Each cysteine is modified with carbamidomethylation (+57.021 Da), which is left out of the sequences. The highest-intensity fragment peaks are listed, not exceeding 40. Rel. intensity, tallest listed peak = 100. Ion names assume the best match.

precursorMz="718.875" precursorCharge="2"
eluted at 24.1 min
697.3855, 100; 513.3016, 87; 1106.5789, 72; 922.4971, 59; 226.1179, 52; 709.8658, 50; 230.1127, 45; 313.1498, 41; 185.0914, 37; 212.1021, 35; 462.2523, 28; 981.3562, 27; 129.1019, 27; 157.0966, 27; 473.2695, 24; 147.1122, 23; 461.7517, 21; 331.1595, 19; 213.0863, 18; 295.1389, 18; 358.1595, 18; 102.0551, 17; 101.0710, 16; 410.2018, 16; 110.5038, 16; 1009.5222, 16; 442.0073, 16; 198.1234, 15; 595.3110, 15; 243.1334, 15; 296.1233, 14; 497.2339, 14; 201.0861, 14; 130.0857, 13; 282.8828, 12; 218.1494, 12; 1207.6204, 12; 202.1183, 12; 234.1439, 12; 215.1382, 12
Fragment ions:
- 101.0710: a1
- 129.1019: y1-18
- 130.0857: y1-17
- 147.1122: y1
- 157.0966: int(PS-28)
- 185.0914: int(PS)
- 198.1234: int(PQ-28)
- 202.1183: a2
- 212.1021: b2-18
- 213.0863: b2-17
- 218.1494: y2
- 226.1179: int(PQ)
- 230.1127: b2
- 313.1498: b3-18
- 331.1595: b3
- 410.2018: b4-18
- 461.7517: y9^2
- 497.2339: b5-18
- 513.3016: y5
- 595.3110: y12-18^2
- 697.3855: y7
- 709.8658: p-18^2
- 922.4971: y9
- 1009.5222: y10
- 1106.5789: y11
- 1207.6204: y12
Rank 1: QTTPSPQPSPPTAK
Reliability: 0.99
Modifications: none
Theoretical neutral mass: 1435.7307 Da
Cleavages seen: 8 of 13
Taxon: Sparus aurata
Residues whose order the peaks leave open: Q1-T2, P6-Q7, P8-S9, P10-T12

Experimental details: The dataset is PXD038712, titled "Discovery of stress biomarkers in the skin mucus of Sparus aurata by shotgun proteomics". The specimen is from Sparus aurata. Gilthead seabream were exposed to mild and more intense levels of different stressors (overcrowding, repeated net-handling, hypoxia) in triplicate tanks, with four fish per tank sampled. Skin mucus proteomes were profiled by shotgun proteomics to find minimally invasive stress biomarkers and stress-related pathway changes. Sample details: material: skin mucus; treatment: hypoxia. Proteins were cut into peptides with trypsin. Mass spectrometer used: Q Exactive.